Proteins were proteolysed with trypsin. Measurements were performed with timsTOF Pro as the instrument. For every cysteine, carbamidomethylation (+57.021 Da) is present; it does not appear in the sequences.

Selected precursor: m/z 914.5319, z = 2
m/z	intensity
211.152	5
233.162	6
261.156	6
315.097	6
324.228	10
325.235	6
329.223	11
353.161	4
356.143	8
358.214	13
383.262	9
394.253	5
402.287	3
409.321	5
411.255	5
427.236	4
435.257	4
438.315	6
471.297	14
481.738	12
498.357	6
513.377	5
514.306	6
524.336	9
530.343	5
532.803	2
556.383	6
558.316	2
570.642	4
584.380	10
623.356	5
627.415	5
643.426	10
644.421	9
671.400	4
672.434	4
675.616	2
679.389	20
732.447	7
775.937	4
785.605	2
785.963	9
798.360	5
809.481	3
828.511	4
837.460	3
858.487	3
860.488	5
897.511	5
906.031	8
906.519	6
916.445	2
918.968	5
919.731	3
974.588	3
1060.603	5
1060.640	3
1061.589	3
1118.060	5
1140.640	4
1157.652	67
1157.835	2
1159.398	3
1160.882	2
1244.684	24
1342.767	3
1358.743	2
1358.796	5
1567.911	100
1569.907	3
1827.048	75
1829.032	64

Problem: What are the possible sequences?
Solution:
1. LFPLLSPSIESIEVKR (99%)

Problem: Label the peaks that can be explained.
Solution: {"233.162": "a2+", "261.156": "b2+", "324.228": "int. PLL", "358.214": "b3+", "402.287": "y3+", "471.297": "b4+", "514.306": "y4-NH3+", "556.383": "a5+", "584.380": "b5+", "644.421": "y5+", "679.389": "y12++", "775.937": "y14-NH3++", "860.488": "y7+", "906.031": "parent-NH3++", "1060.603": "y9+", "1140.640": "y10-NH3+", "1157.652": "y10+", "1244.684": "y11+", "1567.911": "y14+"}

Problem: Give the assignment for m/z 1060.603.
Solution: What appears at m/z 1060.603 is y9+, namely the last 9 residues (SIESIEVKR), charge 1+.

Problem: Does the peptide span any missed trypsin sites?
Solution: 1 skipped, after K15.

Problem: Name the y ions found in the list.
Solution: y3, y5, y7, y9, y10, y11, y12 and y14.